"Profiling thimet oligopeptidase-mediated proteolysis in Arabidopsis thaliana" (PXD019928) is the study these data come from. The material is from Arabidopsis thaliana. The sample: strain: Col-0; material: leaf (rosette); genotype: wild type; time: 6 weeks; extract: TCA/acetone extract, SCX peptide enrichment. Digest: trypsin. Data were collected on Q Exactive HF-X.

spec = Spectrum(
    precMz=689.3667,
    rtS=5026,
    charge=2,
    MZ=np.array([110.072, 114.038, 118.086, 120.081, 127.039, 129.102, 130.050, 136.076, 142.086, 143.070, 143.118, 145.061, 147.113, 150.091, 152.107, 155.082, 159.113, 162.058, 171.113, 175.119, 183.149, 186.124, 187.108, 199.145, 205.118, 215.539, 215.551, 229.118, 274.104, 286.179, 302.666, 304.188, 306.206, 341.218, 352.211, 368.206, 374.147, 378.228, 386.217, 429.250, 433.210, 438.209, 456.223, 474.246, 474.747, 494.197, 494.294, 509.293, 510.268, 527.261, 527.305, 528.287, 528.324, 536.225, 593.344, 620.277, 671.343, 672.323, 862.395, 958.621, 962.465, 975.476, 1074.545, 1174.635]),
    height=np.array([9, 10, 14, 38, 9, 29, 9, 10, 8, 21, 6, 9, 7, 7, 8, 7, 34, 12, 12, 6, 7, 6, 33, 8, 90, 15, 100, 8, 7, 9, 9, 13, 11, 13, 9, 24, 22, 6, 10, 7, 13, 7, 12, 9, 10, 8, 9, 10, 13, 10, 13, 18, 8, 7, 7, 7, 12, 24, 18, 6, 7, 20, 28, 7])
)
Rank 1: LGFDEGKDIVVSV (near certain, 99%)
Chemical formula: C62H100N14O21 | Calculated monoisotopic mass: 1376.7187 Da | Error: +0.1 ppm | Explained intensity: 31% | Backbone bonds with an ion: 7 of 12 | Termini: one end was not made by the enzyme
Matched peaks: y1 = 118.09, imm F = 120.08, a2 = 143.12, b2 = 171.11, y2-H2O = 187.11, y2 = 205.12, y3-H2O = 286.18, y3 = 304.19, b4 = 433.21, b8 = 862.40, b9 = 975.48, b10 = 1074.55